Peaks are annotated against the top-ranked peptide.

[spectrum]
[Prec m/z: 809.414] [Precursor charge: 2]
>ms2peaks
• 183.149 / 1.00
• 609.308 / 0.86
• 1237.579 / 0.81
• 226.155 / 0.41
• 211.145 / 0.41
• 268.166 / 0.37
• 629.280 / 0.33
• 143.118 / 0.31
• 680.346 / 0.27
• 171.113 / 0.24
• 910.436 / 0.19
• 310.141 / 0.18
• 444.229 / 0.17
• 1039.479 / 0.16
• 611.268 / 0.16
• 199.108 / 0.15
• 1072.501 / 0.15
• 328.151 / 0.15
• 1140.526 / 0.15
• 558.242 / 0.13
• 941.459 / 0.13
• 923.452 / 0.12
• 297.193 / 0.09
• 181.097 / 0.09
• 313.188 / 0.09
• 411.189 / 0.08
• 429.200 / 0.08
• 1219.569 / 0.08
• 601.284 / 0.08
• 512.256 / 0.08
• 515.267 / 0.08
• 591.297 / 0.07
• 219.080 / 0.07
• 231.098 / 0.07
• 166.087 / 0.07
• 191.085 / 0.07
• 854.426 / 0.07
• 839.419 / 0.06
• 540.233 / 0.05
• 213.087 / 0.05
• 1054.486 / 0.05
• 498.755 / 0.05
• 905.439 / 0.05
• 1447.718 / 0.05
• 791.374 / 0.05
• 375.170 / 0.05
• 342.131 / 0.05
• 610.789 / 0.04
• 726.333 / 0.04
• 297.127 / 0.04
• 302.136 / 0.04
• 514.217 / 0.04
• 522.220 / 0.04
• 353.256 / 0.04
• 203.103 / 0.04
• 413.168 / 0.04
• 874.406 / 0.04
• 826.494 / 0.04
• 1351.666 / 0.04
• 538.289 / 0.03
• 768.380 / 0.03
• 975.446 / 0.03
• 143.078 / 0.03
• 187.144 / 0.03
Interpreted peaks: 166.087 is y1+ | 297.127 is y2+ | 512.256 is y4+ | 609.308 is y5+ | 680.346 is y6+ | 910.436 is y8+ | 1039.479 is y9+ | 1140.526 is y10+ | 1237.579 is y11+ | 1447.718 is y13+ | 171.113 is b2+ | 268.166 is b3+ | 591.297 is y5-H2O+ | 791.374 is y7-H2O+ | 1219.569 is y11-H2O+ | 143.118 is a2+ | 181.097 is internal-PT-H2O | 183.149 is internal-IP-CO | 191.085 is internal-SM-CO | 199.108 is internal-PT | 203.103 is internal-TE-CO | 211.145 is internal-IP | 213.087 is internal-TE-H2O | 219.080 is internal-SM | 226.155 is internal-PK | 231.098 is internal-TE | 297.193 is internal-APK | 302.136 is internal-TEA | 310.141 is internal-PTE-H2O | 313.188 is internal-PKS | 328.151 is internal-PTE | 429.200 is internal-PTET | 444.229 is internal-PKSM | 538.289 is internal-PLPTE | 558.242 is internal-PTETE | 629.280 is internal-PTETEA
Proposed peptide: GIPLPTETEAPKSMF (very strong, 99%)
Modifications: none
Monoisotopic mass: 1616.8120 Da
Share of listed intensity explained: 81%
Cleavages seen: 11 of 14
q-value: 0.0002
Taxon: Caenorhabditis elegans
Order taken from the database: G1-I2, T8-E9, K12-S13

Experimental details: Species: Caenorhabditis elegans. The sample: strain: syp-4::ha(ie29); gfp::cosa-1(meIs8); genotype: HA-tagged SYP-4, GFP-tagged COSA-1; material: meiotic nuclei from germline; time: young adult (48 hours after L1); medium: peptone-enriched nematode growth medium with E. coli OP50; treatment: bait: anti-HA antibody (SYP-4::HA); extract: anti-HA immunoprecipitation, in-gel digestion. Digested with chymotrypsin.